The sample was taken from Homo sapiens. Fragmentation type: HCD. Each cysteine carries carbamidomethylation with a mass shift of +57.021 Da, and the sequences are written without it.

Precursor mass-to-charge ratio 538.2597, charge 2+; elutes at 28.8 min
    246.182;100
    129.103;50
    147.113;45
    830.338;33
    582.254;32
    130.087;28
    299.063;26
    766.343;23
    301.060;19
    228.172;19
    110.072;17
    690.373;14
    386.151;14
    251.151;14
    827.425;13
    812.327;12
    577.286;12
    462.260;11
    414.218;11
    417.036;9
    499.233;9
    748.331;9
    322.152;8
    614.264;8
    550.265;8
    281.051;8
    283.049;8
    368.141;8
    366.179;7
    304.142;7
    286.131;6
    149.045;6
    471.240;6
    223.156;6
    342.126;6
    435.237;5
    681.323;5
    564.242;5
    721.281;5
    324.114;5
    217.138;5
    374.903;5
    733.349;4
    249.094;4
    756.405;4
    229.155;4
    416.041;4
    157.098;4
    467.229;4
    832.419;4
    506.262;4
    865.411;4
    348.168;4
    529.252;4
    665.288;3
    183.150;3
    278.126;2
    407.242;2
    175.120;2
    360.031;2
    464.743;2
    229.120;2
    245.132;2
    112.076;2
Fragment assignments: 147.113 -> y1 +K, 246.182 -> y2 +V, 462.260 -> y4 +TD, 577.286 -> y5 +D, 690.373 -> y6 +L, 827.425 -> y7 +H, 414.218 -> y7++, 464.743 -> y8++ +T, 249.094 -> b2 +M[+15.9949]T, 386.151 -> b3 +H, 499.233 -> b4 +L, 614.264 -> b5 +D, 830.338 -> b7 +TD, 129.103 -> y1-H2O, 130.087 -> y1-NH3, 228.172 -> y2-H2O, 229.155 -> y2-NH3, 322.152 -> b3-CH4SO, 368.141 -> b3-H2O, 435.237 -> b4-CH4SO, 550.265 -> b5-CH4SO, 766.343 -> b7-CH4SO, 812.327 -> b7-H2O, 865.411 -> b8-CH4SO, 471.240 -> a4, 506.262 -> p-CH4SO++, 529.252 -> p-H2O++, 223.156 -> internal HL-CO, 229.120 -> internal LD, 251.151 -> internal HL, 366.179 -> internal HLD, 467.229 -> internal THLD, 110.072 -> imm H
Likeliest peptide: M[+15.9949]THLDTDVK
ID confidence: almost certain, 99%
Mods: oxidation on M1
Chemical formula: C44H74N12O17S
Monoisotopic mass: 1074.5016 Da
Precursor error: +3.1 ppm
Matched intensity: 71%
Bond coverage: 7 of 8
Protein match: Chaperone Ric-8A (RIC8A, Q9NPQ8)
Species: Homo sapiens
Residues the ladder does not order: T6-D7